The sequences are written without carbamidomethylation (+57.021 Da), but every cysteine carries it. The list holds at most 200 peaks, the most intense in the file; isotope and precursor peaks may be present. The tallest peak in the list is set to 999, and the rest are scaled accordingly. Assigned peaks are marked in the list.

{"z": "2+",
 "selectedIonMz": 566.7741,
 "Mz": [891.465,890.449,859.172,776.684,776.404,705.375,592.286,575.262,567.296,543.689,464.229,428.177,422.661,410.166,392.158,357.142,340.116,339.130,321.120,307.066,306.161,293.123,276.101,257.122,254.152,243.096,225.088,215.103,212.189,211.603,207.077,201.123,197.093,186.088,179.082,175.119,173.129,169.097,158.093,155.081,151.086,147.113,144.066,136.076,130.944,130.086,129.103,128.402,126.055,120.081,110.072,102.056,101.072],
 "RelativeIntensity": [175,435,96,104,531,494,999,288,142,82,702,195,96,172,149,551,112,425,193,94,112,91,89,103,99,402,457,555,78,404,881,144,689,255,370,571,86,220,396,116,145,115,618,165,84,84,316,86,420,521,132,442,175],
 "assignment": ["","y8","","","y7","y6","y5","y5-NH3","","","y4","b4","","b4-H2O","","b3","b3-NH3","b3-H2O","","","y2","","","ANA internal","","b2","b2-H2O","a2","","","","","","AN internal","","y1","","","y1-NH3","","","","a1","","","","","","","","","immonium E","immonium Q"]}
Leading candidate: (+42.01)-EANALQGTMR (75%)
Measured neutral mass: 1131.534 Da

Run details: Origin (species): Cupriavidus necator H16. Sample details: strain: Re2058/pCB113 (derived from H16); material: promoter pull-down eluate from crude protein extract; medium: mineral salts medium with canola oil and urea; treatment: promoter DNA pull-down. For digestion, trypsin was used. Instrument used: Q Exactive HF. Where isotope peaks gave a fragment's charge, it was converted to its singly charged m/z.